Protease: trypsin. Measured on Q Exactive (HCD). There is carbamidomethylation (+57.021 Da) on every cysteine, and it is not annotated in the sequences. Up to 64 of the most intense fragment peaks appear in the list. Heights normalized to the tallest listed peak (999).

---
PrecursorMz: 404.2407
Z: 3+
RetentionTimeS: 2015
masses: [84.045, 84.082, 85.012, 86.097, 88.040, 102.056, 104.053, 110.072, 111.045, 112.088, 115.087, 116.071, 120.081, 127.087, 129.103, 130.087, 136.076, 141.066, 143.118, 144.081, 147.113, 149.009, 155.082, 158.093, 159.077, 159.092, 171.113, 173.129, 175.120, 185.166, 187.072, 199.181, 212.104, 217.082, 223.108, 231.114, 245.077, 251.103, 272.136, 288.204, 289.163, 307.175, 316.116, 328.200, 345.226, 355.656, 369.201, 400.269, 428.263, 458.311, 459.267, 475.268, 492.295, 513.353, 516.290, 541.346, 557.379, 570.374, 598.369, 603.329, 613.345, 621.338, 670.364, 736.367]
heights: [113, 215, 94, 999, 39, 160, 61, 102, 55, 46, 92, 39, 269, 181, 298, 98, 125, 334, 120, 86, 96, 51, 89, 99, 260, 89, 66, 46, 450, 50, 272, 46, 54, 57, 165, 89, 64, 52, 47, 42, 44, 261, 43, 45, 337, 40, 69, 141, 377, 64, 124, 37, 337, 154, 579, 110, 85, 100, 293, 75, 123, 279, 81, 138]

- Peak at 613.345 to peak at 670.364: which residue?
  The spacing of 57.019 matches glycine (G), whose residue mass is 57.021.

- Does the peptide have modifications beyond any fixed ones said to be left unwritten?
  No modification to report.

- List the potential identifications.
  RLSALGPGGLNR
Confidence in the match: 99%
Lower-ranked matches: none found

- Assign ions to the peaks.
  86.097 -> imm L/I, 112.088 -> imm R-NH3, 127.087 -> b2-NH3^2, 158.093 -> y1-NH3, 175.120 -> y1, 212.104 -> int GPG, 272.136 -> y2-NH3, 289.163 -> y2, 307.175 -> y6^2, 400.269 -> a4, 428.263 -> b4, 459.267 -> y4, 513.353 -> a5, 516.290 -> y5, 541.346 -> b5, 570.374 -> a6, 598.369 -> b6, 613.345 -> y6, 670.364 -> y7